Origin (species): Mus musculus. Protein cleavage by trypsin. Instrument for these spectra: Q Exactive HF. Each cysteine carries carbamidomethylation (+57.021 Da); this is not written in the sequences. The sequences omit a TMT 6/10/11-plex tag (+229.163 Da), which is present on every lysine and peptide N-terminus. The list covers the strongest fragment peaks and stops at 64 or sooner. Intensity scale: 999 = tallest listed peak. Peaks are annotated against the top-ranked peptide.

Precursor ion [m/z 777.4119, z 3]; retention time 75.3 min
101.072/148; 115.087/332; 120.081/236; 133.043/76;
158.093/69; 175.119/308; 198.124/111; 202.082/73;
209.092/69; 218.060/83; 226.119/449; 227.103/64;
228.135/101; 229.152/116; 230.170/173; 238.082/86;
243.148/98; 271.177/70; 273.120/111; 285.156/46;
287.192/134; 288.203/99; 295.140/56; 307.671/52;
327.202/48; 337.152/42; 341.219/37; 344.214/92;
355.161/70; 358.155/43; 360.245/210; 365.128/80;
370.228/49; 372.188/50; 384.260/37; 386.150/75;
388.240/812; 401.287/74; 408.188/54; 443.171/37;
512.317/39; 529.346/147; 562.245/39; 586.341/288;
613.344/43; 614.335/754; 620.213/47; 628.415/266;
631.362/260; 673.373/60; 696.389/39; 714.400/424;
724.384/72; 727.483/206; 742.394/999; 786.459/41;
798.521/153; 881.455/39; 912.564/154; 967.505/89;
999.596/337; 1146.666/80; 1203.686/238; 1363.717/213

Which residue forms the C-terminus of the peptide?
R = arginine.

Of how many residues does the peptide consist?
Its length is 19 residues.

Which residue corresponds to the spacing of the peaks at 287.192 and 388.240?
The gap comes to 101.048. The residue that fits is threonine (T), residue mass 101.048.

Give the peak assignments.
- 175.119: y1 +R
- 288.203: y2 +L
- 401.287: y3 +I
- 529.346: y4 +Q
- 628.415: y5 +V
- 727.483: y6 +V
- 798.521: y7 +A
- 912.564: y8 +N
- 999.596: y9 +S
- 1146.666: y10 +F
- 1203.686: y11 +G
- 1363.717: y12 +C
- 287.192: b1 +G
- 388.240: b2 +T
- 614.335: b4 +PE
- 742.394: b5 +Q
- 967.505: b7 +PQ
- 158.093: y1-NH3
- 271.177: y2-NH3
- 384.260: y3-NH3
- 512.317: y4-NH3
- 370.228: b2-H2O
- 724.384: b5-H2O
- 360.245: a2
- 586.341: a4
- 714.400: a5
- 198.124: int(QP-CO)
- 202.082: int(SN)
- 209.092: int(PE-H2O)
- 218.060: int(CG)
- 226.119: int(QP)
- 227.103: int(PE)
- 228.135: int(VQ)
- 273.120: int(SNA)
- 285.156: int(NAV)
- 327.202: int(VVQ)
- 337.152: int(PEQ-H2O)
- 341.219: int(VQI)
- 355.161: int(PEQ)
- 365.128: int(CGF)
- 372.188: int(SNAV)
- 386.150: int(PQC)
- 443.171: int(PQCG)
- 101.072: immonium Q
- 120.081: immonium F
- 133.043: immonium C(cam)
- 230.170: intact tag

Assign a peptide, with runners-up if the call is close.
GTPEQPQCGFSNAVVQILR (almost certain)

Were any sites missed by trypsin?
Zero missed sites.

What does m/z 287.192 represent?
m/z 287.192 = b1; the first residue (G), charge 1+.

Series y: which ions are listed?
y1, y2, y3, y4, y5, y6, y7, y8, y9, y10, y11 and y12.